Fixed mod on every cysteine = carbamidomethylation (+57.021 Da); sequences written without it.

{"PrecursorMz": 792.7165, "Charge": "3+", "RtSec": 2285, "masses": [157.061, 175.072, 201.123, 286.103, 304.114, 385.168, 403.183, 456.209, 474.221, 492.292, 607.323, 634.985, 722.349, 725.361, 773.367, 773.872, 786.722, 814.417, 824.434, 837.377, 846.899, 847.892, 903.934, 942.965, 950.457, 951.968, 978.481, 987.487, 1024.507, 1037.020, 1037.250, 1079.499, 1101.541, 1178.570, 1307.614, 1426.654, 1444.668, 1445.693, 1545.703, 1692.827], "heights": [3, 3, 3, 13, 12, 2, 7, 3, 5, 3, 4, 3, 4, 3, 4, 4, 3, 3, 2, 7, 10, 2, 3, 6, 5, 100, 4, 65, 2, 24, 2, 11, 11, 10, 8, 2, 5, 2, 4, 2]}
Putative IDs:
  SSEVAPLFTHEVEIDDDFVAR | 99%
Formula: C105H158N26O37
Precursor mass error: -0.2 ppm
Matched intensity: 92%
Bonds covered: 15 of 20
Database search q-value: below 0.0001
Source protein: Adenylosuccinate lyase (purB, A0A0D8FWF8)
Measured neutral mass: 2375.128 Da
Order taken from the database: P6-L7, F18-R21
Ions assigned:
492.292: y_4
607.323: y_5
722.349: y_6
837.377: y_7
950.457: y_8
1079.499: y_9
1178.570: y_10
1307.614: y_11
1444.668: y_12
773.367: y_13^2+
846.899: y_14^2+
951.968: y_16^2+
987.487: y_17^2+
1037.020: y_18^2+
1101.541: y_19^2+
175.072: b_2
304.114: b_3
403.183: b_4
474.221: b_5
1426.654: y_12-18
942.965: y_16-18^2+
978.481: y_17-18^2+
157.061: b_2-18
286.103: b_3-18
385.168: b_4-18
456.209: b_5-18
786.722: precursor-18^3+
725.361: PLFTHE internal
773.872: y_13^2+ M+1

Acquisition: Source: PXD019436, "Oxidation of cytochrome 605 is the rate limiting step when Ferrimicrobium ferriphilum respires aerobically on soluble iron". Origin (species): Ferrimicrobium acidiphilum DSM 19497. The study asks which respiratory proteins let the acidophilic actinobacterium Ferrimicrobium acidiphilum oxidise extracellular ferrous iron, combining in situ absorbance kinetics on intact cells with genomic and proteomic analysis. For the proteome, a single cell pellet was digested and fractionated offline into 12 fractions, each analysed by LC-MS/MS. The peptides come from proteins digested with trypsin. Fragmentation: HCD; instrument: Orbitrap Fusion.